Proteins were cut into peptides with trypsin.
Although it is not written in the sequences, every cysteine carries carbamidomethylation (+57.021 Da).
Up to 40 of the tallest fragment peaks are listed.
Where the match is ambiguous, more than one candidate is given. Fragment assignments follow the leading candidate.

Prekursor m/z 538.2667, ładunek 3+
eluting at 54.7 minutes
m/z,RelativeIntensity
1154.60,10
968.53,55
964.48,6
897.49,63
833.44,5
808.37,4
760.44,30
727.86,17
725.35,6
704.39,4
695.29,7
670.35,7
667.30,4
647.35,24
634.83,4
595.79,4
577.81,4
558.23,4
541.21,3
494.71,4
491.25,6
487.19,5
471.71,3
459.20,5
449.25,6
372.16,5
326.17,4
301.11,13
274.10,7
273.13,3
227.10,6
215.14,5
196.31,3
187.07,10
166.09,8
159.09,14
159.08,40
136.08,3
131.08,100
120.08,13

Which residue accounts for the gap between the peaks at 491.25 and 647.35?
A difference of 156.10 is observed; it matches arginine (R), residue mass 156.10.

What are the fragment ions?
166.09 [y1 +F], 491.25 [y4 +PEV], 647.35 [y5 +R], 760.44 [y6 +I], 897.49 [y7 +H], 449.25 [y7^2+], 968.53 [y8 +A], 1154.60 [y9 +W], 577.81 [y9^2+], 634.83 [y10^2+ +N], 670.35 [y11^2+ +A], 727.86 [y12^2+ +D], 159.08 [b2 +SA], 274.10 [b3 +D], 131.08 [a2], 187.07 [internal AD], 227.10 [internal PE], 301.11 [internal DAN], 326.17 [internal PEV], 372.16 [internal ANW], 487.19 [internal DANW], 120.08 [imm F], 159.09 [imm W]

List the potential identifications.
{"SADANWAHIRPEVF": "99%"}

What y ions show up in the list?
y1, y4, y5, y6, y7, y8, y9, y10, y11 and y12.